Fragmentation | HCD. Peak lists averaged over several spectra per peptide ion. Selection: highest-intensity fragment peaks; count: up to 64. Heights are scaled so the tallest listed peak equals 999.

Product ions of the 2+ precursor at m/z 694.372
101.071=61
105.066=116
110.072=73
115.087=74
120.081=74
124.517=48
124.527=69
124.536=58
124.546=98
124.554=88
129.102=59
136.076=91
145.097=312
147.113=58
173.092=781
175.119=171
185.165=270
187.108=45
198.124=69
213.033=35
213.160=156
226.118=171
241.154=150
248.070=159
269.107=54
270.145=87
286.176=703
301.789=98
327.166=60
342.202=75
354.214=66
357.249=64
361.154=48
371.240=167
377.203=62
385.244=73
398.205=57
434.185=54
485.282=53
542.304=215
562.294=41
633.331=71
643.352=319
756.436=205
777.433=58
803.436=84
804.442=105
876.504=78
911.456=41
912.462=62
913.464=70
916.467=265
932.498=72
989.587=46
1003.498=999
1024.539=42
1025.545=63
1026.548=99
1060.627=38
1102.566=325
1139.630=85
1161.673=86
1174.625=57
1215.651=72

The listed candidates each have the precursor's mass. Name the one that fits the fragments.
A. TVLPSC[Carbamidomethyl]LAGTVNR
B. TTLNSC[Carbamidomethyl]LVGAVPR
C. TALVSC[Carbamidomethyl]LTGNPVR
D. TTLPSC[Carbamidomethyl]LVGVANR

C, i.e. TALVSC[Carbamidomethyl]LTGNPVR.

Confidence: almost certain
Peak annotations: 1003.498: y9; 173.092: b2; 286.176: b3; 1102.566: y10; 643.352: y6; 145.097: a2; 185.165: int(LV-CO); 916.467: y8; 542.304: y5; 756.436: y7; 175.119: y1; 371.240: y3; 248.070: int(SC[Carbamidomethyl]); 213.160: int(LV); 385.244: b4; 1215.651: y11; 354.214: y3-NH3; 357.249: a4; 485.282: y4; 361.154: int(SC[Carbamidomethyl]L); 187.108: int(VS)